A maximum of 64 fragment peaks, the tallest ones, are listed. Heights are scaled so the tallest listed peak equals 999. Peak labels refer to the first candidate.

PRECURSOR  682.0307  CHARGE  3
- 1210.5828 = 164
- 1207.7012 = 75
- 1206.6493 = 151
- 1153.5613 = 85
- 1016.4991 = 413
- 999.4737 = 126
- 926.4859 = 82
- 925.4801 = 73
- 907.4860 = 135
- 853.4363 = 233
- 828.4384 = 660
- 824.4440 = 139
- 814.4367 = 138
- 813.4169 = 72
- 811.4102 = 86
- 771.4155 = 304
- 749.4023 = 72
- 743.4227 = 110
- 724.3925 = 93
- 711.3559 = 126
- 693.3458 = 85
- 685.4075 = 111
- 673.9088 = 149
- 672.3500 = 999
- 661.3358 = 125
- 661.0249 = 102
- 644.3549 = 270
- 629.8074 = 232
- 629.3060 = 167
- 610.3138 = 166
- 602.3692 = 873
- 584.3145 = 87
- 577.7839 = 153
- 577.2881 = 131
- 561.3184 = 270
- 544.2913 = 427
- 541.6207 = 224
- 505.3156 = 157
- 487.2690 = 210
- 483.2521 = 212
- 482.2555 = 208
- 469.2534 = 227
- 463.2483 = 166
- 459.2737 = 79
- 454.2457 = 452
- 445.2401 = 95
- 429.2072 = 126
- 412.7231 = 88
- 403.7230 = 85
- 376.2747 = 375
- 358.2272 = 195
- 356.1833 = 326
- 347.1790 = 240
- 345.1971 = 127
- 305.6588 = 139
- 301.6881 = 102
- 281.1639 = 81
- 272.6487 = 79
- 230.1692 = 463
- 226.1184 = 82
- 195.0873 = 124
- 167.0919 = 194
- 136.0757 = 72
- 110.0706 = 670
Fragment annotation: y(1) +K[TMT6plex] = 376.2747, y(2) +E = 505.3156, y(3) +P = 602.3692, y(3)++ = 301.6881, y(4) +M[Oxidation] = 749.4023, b(1) +[TMT6plex]-D = 345.1971, b(2) +H = 482.2555, b(3) +Q = 610.3138, b(3)++ = 305.6588, b(4) +T = 711.3559, b(4)++ = 356.1833, b(5) +I = 824.4440, b(5)++ = 412.7231, b(6)++ +T = 463.2483, y(4)-CH4SO = 685.4075, b(4)-H2O = 693.3458, b(4)-H2O++ = 347.1790, b(5)-H2O++ = 403.7230, b(6)-H2O = 907.4860, b(6)-H2O++ = 454.2457, imm. H = 110.0706, intact tag = 230.1692
Call: [TMT6plex]-DHQTITIQEM[Oxidation]PEK[TMT6plex]
Est. probability: 99%
Formula: C82[13C]8H148N20[15N]2O29S; Precursor mass error: -0.5 ppm; Share of listed intensity explained: 40%; Bonds covered: 10 of 12; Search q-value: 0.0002; Observed mass: 2043.070 Da

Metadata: Species listed for the study: Homo sapiens and Mus musculus. The sample: method: TMT isobaric labelling, high pH reversed-phase fractionation, nanoLC-MS/MS DDA; fraction: fraction 7. Peptides were produced with trypsin as the protease. The method of fragmentation was HCD.